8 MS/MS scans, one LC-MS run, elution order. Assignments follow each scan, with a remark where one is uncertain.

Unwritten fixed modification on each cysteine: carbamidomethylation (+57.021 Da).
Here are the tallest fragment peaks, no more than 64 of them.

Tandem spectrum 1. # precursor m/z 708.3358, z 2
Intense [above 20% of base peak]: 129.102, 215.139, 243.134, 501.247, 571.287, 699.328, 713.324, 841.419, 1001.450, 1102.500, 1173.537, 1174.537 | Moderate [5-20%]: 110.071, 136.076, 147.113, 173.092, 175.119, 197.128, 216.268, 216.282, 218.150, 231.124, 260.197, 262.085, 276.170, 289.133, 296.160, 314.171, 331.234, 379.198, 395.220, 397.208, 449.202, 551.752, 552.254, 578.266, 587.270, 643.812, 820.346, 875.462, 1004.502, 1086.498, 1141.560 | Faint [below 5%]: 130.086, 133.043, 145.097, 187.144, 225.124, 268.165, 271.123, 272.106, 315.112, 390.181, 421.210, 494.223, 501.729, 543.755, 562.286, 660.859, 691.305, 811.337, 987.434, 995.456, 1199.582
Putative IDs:
1) EIATCKPDYYR (prob. 99%)
Molecular formula: C62H94N16O20S; Observed mass: 1414.657 Da
Ion assignments: 133.043 (immonium C(cam)), 136.076 (immonium Y), 145.097 (int. AT-28), 173.092 (int. AT), 175.119 (y1), 215.139 (a2), 225.124 (b2-18), 243.134 (b2), 262.085 (int. TC), 289.133 (int. CK), 296.160 (b3-18), 314.171 (b3), 390.181 (int. TCK), 397.208 (b4-18), 421.210 (y6^2), 501.247 (y3), 551.752 (y8^2), 552.254 (y8^2 iso1), 578.266 (y9-18^2), 587.270 (y9^2), 643.812 (y10^2), 699.328 (parent-18^2), 713.324 (y5), 841.419 (y6), 1001.450 (y7), 1102.500 (y8), 1173.537 (y9), 1174.537 (y9 iso1)

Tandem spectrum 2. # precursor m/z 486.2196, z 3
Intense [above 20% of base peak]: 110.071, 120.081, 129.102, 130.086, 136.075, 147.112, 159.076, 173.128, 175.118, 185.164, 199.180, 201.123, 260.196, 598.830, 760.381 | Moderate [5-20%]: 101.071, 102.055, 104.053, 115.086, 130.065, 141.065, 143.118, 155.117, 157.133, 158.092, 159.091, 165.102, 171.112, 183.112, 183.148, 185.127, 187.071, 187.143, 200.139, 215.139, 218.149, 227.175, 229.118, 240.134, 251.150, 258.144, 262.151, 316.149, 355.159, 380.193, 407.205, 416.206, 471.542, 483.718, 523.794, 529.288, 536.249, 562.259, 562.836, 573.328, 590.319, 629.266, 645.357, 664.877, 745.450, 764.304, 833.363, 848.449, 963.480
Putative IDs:
1) DAFCDMEKLEAK (prob. 99%)
Molecular formula: C61H97N15O22S2; Observed mass: 1455.637 Da
Ion assignments: 102.055 (immonium E), 104.053 (immonium M), 120.081 (immonium F), 129.102 (y1-18), 130.086 (y1-17), 147.112 (y1), 159.076 (a2), 187.071 (b2), 200.139 (y2-18), 201.123 (y2-17), 218.149 (y2), 562.259 (y9^2), 848.449 (y7), 963.480 (y8)

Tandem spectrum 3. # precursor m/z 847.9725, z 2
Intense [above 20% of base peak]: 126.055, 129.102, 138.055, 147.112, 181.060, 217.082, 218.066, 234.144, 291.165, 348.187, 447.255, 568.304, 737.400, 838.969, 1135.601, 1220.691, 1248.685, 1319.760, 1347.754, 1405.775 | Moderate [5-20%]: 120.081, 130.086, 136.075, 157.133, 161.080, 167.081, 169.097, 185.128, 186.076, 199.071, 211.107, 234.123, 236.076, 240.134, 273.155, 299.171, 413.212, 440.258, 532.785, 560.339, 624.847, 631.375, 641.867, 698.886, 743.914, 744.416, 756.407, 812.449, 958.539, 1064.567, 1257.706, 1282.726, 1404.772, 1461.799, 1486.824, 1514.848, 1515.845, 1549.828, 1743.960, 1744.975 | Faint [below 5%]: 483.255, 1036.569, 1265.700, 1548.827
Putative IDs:
1) ALNNPARPMVAIVGGSK (prob. 99%)
Molecular formula: C73H127N23O21S; Observed mass: 1693.930 Da
Ion assignments: 129.102 (y1-18), 130.086 (y1-17), 147.112 (y1), 157.133 (a2), 169.097 (int. PA), 185.128 (b2), 234.144 (y2), 273.155 (y3-18), 291.165 (y3), 299.171 (b3), 348.187 (y4), 413.212 (b4), 447.255 (y5), 483.255 (b9^2), 532.785 (b10^2), 560.339 (y6), 568.304 (b11^2), 624.847 (b12^2), 631.375 (y7), 641.867 (y13^2), 698.886 (y14^2), 737.400 (b7), 812.449 (y16^2), 838.969 (parent-18^2), 958.539 (y10), 1036.569 (a10), 1064.567 (b10), 1135.601 (b11), 1220.691 (a12), 1248.685 (b12), 1265.700 (y13-17), 1282.726 (y13), 1319.760 (a13), 1347.754 (b13), 1404.772 (b14), 1405.775 (b14 iso1), 1461.799 (b15), 1548.827 (b16), 1549.828 (b16 iso1)

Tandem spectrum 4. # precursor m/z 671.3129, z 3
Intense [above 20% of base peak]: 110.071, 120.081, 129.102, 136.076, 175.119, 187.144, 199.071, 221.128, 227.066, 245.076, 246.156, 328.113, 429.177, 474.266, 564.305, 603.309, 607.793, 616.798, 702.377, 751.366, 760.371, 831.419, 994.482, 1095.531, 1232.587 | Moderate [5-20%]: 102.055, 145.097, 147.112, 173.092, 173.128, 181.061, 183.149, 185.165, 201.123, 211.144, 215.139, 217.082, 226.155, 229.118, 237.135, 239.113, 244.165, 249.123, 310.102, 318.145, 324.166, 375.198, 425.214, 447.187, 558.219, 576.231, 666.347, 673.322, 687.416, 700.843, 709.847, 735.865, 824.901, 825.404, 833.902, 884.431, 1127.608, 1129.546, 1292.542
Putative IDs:
1) EDTFTSVHTYEVEVEAR (prob. 99%)
Molecular formula: C87H130N22O33; Observed mass: 2010.917 Da
Ion assignments: 102.055 (a1), 110.071 (immonium H), 120.081 (immonium F), 136.076 (immonium Y), 175.119 (y1), 201.123 (int. EV-28), 217.082 (a2), 221.128 (int. TF-28), 227.066 (b2-18), 229.118 (int. EV), 237.135 (int. VH), 239.113 (int. HT), 245.076 (b2), 246.156 (y2), 249.123 (int. TF), 324.166 (int. SVH), 328.113 (b3-18), 375.198 (y3), 425.214 (int. TSVH), 474.266 (y4), 576.231 (b5-18), 603.309 (y5), 607.793 (y10-18^2), 616.798 (y10^2), 700.843 (y12-18^2), 702.377 (y6), 709.847 (y12^2), 751.366 (y13-18^2), 760.371 (y13^2), 824.901 (y14-18^2), 825.404 (y14-18^2 iso1), 831.419 (y7), 833.902 (y14^2), 884.431 (y15^2), 994.482 (y8), 1095.531 (y9), 1232.587 (y10), 1292.542 (b11-18)

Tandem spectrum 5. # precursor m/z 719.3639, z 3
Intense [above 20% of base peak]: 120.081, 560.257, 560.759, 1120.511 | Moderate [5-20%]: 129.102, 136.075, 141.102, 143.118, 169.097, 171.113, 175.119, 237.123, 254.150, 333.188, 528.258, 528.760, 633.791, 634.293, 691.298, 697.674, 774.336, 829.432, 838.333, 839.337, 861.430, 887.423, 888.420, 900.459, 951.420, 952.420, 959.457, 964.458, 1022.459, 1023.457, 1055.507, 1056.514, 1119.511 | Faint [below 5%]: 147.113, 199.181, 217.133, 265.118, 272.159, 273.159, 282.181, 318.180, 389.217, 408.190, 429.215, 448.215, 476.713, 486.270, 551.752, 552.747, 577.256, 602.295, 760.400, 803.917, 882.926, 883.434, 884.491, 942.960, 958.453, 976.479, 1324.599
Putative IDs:
1) GLTYDSGGLSLKPGTAMVNM[Oxidation]K (prob. 80%)
2) GLTYDSGGLSLKPGTAM[Oxidation]VNMK (prob. 5%)
The peaks do not settle the modification site.
Observed mass: 2155.070 Da
Ion assignments for the first candidate: 129.102 (y1-18), 136.075 (immonium Y), 143.118 (a2), 147.113 (y1), 171.113 (b2), 254.150 (b3-18), 272.159 (b3), 408.190 (y3), 760.400 (y15^2), 803.917 (y16^2), 829.432 (y17-64^2), 861.430 (y17^2), 900.459 (y9-64), 942.960 (y18^2), 964.458 (y9)

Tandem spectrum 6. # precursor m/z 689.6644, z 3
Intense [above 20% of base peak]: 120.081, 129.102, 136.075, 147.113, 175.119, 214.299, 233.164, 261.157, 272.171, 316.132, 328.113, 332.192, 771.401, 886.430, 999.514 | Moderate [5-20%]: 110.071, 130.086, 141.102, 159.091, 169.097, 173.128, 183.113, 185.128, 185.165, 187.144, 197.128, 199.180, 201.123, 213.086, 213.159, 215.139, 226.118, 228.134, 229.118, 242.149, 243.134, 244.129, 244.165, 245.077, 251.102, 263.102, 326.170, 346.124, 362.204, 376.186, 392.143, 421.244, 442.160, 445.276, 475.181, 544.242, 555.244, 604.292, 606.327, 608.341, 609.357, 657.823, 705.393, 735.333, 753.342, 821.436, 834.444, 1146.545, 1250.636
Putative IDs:
1) IFDETFPAM[Oxidation]IDYYIANK (prob. 99%)
Molecular formula: C97H139N19O29S; Observed mass: 2065.971 Da
Ion assignments: 120.081 (immonium F), 129.102 (y1-18), 130.086 (y1-17), 136.075 (immonium Y), 141.102 (int. PA-28), 147.113 (y1), 169.097 (int. PA), 185.128 (int. IA), 201.123 (int. ID-28), 229.118 (int. ID), 233.164 (a2), 244.129 (y2-17), 245.077 (int. DE), 261.157 (b2), 263.102 (int. FD), 316.132 (int. PAM[Oxidation]), 328.113 (int. DET-18), 332.192 (y3), 346.124 (int. DET), 376.186 (b3), 392.143 (int. FDE), 442.160 (int. DYY), 445.276 (y4), 544.242 (int. PAM[Oxidation]ID), 555.244 (int. IDYY), 608.341 (y5), 657.823 (y11^2), 735.333 (b6-18), 753.342 (b6), 771.401 (y6), 886.430 (y7), 999.514 (y8), 1146.545 (y9), 1250.636 (y11-64)

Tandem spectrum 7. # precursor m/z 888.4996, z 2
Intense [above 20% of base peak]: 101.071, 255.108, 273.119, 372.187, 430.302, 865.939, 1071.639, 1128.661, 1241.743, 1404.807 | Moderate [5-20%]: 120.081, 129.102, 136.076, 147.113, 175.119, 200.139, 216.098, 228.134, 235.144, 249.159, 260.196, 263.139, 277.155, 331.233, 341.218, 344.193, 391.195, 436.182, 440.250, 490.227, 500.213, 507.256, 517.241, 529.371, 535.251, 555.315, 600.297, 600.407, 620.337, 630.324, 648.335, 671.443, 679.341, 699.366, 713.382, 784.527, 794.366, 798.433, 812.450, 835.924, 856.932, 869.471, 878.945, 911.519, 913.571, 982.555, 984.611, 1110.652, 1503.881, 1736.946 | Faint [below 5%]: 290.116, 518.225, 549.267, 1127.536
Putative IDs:
1) GSQVYLGSAELAAVVALK (prob. 99%)
Molecular formula: C80H134N20O25; Observed mass: 1774.985 Da
Ion assignments: 101.071 (immonium Q), 129.102 (y1-18), 136.076 (immonium Y), 147.113 (y1), 200.139 (int. QV-28), 216.098 (int. SQ), 228.134 (int. QV), 235.144 (int. VY-28), 249.159 (int. YL-28), 255.108 (b3-18), 260.196 (y2), 263.139 (int. VY), 273.119 (b3), 277.155 (int. YL), 331.233 (y3), 341.218 (int. AAVV), 344.193 (a4), 372.187 (b4), 391.195 (int. QVY), 430.302 (y4), 507.256 (a5), 517.241 (b5-18), 518.225 (b5-17), 529.371 (y5), 535.251 (b5), 600.407 (y6), 620.337 (a6), 630.324 (b6-18), 648.335 (b6), 671.443 (y7), 784.527 (y8), 913.571 (y9), 984.611 (y10), 1071.639 (y11), 1110.652 (y12-18), 1128.661 (y12), 1241.743 (y13), 1404.807 (y14), 1503.881 (y15)

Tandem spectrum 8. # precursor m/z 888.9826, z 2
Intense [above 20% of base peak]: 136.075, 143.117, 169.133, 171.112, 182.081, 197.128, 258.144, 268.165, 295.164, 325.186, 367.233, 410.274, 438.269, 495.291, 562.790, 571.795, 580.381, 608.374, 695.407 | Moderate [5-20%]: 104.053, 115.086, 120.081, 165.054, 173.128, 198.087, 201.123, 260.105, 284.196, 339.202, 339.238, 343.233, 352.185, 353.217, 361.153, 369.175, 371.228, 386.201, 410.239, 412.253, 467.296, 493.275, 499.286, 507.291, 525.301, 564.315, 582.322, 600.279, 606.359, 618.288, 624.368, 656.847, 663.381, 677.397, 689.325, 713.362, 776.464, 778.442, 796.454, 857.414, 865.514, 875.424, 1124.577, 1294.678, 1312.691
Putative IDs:
1) GLPVAGLSVATMQSLGLY (prob. 99%)
Molecular formula: C80H133N19O24S; Observed mass: 1775.951 Da
Ion assignments: 104.053 (immonium M), 136.075 (immonium Y), 143.117 (a2), 169.133 (int. PV-28), 171.112 (b2), 173.128 (int. LS-28), 182.081 (y1), 197.128 (int. PV), 201.123 (int. LS), 258.144 (int. GLS), 260.105 (int. MQ), 268.165 (b3), 284.196 (int. LGL), 295.164 (y2), 325.186 (int. PVAG), 339.238 (a4), 352.185 (y3), 361.153 (int. TMQ), 367.233 (b4), 371.228 (int. LSVA), 386.201 (int. QSLG), 410.274 (a5), 438.269 (b5), 467.296 (a6), 495.291 (b6), 525.301 (int. PVAGLS), 580.381 (a7), 608.374 (b7), 677.397 (b8-18), 695.407 (b8), 776.464 (b9-18), 865.514 (b10), 1294.678 (b14-18), 1312.691 (b14)

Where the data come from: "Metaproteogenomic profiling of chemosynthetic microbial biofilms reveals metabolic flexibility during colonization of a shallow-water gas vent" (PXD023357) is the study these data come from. Experimental condition: organism: microbial mat metagenome (Epsilon- and Gammaproteobacteria); material: filamentous microbial biofilm; setting: shallow-water marine gas vent, about 3 m depth; extract: total protein, Laemmli buffer and urea, in-gel trypsin digest; method: label-free nanoLC-MS/MS, C18, Q Exactive HF, data-dependent acquisition. The protease used was trypsin.